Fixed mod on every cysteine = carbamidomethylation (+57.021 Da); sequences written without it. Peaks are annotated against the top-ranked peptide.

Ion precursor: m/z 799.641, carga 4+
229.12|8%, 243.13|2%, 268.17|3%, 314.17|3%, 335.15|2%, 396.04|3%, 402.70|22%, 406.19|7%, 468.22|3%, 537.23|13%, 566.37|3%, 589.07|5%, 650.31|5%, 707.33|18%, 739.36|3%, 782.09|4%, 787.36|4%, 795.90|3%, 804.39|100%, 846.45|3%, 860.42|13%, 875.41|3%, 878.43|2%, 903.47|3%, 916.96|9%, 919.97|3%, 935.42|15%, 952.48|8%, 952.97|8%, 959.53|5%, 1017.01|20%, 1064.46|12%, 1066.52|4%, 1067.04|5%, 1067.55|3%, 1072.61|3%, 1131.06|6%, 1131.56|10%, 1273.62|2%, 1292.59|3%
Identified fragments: 335.15 y2 +CR, 406.19 y3 +A, 537.23 y4 +M, 650.31 y5 +L, 707.33 y6 +G, 804.39 y7 +P, 402.70 y7++, 935.42 y8 +M, 468.22 y8++, 1064.46 y9 +E, 1292.59 y11 +EV, 739.36 b13++, 795.90 b14++ +L, 860.42 b15++ +E, 916.96 b16++ +L, 952.48 b17++ +A, 1017.01 b18++ +E, 1131.06 b20++ +VE, 1273.62 b23++ +MPG, 787.36 y7-NH3, 229.12 int. EV, 243.13 int. LE, 268.17 int. PGL, 314.17 int. ELA, 1131.56 b20++ iso1
Interpretation: VKDMSQADFGRLELELAEVEMPGLMACR (confidence 0.99)
Mods: only the fixed ones
Calculated monoisotopic mass: 3194.5232 Da
Explained intensity: 84%
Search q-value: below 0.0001
Order not shown by the fragments: V1-E13, C27-R28

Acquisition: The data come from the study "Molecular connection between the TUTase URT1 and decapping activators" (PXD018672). The sample analysed here came from Arabidopsis thaliana. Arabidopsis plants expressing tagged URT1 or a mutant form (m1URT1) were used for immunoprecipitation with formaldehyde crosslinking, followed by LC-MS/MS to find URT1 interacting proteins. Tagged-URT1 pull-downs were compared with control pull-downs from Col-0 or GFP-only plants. Cleavage enzyme: trypsin.